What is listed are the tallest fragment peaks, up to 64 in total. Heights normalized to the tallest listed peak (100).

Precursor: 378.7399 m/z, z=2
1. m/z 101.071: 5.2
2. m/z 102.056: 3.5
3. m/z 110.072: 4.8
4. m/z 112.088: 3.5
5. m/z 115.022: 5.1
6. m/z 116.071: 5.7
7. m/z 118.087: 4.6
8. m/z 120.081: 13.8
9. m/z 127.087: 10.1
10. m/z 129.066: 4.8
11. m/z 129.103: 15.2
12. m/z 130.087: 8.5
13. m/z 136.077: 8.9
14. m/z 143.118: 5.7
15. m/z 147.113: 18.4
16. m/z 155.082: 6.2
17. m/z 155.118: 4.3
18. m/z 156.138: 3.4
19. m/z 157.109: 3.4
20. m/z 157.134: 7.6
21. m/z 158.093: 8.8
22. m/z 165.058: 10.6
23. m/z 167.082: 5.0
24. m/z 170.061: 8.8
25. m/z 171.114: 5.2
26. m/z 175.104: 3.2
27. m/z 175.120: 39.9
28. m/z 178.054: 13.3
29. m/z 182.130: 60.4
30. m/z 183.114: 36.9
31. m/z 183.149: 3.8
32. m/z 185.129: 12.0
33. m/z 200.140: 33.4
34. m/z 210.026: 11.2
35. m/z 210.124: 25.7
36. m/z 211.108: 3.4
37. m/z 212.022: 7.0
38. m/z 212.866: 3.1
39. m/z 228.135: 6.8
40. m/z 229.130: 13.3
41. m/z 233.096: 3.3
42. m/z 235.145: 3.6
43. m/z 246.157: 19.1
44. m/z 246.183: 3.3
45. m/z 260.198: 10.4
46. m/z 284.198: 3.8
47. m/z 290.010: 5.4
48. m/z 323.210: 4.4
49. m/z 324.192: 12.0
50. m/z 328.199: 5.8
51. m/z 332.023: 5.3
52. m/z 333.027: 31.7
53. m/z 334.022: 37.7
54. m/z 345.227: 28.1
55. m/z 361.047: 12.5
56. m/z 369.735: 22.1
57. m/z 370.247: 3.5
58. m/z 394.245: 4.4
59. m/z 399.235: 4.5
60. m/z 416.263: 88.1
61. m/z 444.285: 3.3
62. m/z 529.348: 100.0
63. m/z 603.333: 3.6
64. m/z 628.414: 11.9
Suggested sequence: QVIAVAR (99%)
Mass error: -0.2 ppm; Bonds covered: 6 of 6; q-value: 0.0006; Stretches of unproven order: none
Interpreted peaks: 529.348 = y(5), 416.263 = y(4), 175.120 = y(1), 200.140 = a(2), 345.227 = y(3), 210.124 = b(2)-H2O, 369.735 = parent-H2O++, 246.157 = y(2), 229.130 = y(2)-NH3, 185.129 = internal IA, 324.192 = b(3)-NH3, 628.414 = y(6), 158.093 = y(1)-NH3, 157.134 = internal IA-CO, 228.135 = b(2), 328.199 = y(3)-NH3, 143.118 = internal AV-CO, 101.071 = a(1), 171.114 = internal AV, 399.235 = y(4)-NH3, 394.245 = b(4)-H2O, 323.210 = b(3)-H2O, 284.198 = internal VIA, 112.088 = imm. R-NH3, 157.109 = y(1)-H2O, 211.108 = b(2)-NH3

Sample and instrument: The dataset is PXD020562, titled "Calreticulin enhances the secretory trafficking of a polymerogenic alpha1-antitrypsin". Sample source (organism): Homo sapiens. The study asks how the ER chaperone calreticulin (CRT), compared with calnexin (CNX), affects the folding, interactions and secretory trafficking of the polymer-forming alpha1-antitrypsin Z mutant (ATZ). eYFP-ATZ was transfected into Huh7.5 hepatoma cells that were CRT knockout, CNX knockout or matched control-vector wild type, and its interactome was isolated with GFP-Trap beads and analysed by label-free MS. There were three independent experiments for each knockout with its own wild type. The sample was digested using trypsin. Fragmented by HCD.